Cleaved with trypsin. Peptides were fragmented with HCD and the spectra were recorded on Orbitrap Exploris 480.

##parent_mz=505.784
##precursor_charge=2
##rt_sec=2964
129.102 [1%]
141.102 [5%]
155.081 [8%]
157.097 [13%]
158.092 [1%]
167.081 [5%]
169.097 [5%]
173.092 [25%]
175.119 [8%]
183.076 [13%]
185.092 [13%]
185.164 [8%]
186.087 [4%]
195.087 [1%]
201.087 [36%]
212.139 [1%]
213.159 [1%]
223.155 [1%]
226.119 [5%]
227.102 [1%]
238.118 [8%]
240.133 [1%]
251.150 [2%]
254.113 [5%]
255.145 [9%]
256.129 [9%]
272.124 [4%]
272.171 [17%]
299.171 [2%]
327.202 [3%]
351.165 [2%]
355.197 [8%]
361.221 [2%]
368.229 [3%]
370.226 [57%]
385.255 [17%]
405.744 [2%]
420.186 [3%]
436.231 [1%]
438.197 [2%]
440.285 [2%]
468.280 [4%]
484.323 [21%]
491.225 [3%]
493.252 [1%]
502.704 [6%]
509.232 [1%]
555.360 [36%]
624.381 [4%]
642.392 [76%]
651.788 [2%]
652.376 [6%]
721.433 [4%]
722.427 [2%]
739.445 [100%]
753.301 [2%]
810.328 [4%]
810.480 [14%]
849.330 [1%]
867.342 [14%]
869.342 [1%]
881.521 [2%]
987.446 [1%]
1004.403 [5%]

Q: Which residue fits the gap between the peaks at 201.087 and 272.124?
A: The residue mass of alanine (A) is 71.037, which matches the gap of 71.037.

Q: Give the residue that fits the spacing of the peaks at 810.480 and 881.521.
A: With a residue mass of 71.037, alanine (A) matches the gap of 71.041.

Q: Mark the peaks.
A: [(175.119, "y1 +R"), (272.171, "y2 +P"), (385.255, "y3 +L"), (484.323, "y4 +V"), (555.360, "y5 +A"), (642.392, "y6 +S"), (739.445, "y7 +P"), (370.226, "y7(2+)"), (810.480, "y8 +A"), (405.744, "y8(2+)"), (881.521, "y9 +A"), (201.087, "b2 +EA"), (272.124, "b3 +A"), (158.092, "y1-NH3"), (255.145, "y2-NH3"), (368.229, "y3-NH3"), (624.381, "y6-H2O"), (721.433, "y7-H2O"), (361.221, "y7-H2O(2+)"), (183.076, "b2-H2O"), (254.113, "b3-H2O"), (351.165, "b4-H2O"), (438.197, "b5-H2O"), (509.232, "b6-H2O"), (173.092, "a2"), (141.102, "AP-CO internal"), (157.097, "PS-CO internal"), (167.081, "PS-H2O internal"), (169.097, "AP internal"), (185.092, "PS internal"), (185.164, "VL-CO internal"), (213.159, "VL internal"), (238.118, "APS-H2O internal"), (240.133, "AAP internal"), (256.129, "APS internal"), (355.197, "PSAV internal"), (468.280, "PSAVL internal")]

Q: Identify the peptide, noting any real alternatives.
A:
- EAAPSAVLPR, probability 99%

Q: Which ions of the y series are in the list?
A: y1, y2, y3, y4, y5, y6, y7, y8 and y9.

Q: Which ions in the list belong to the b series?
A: b2 and b3.

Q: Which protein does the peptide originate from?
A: BING4 C-terminal domain-containing protein (AXG93_1502s1240, A0A176WDN7), residues 528 to 537.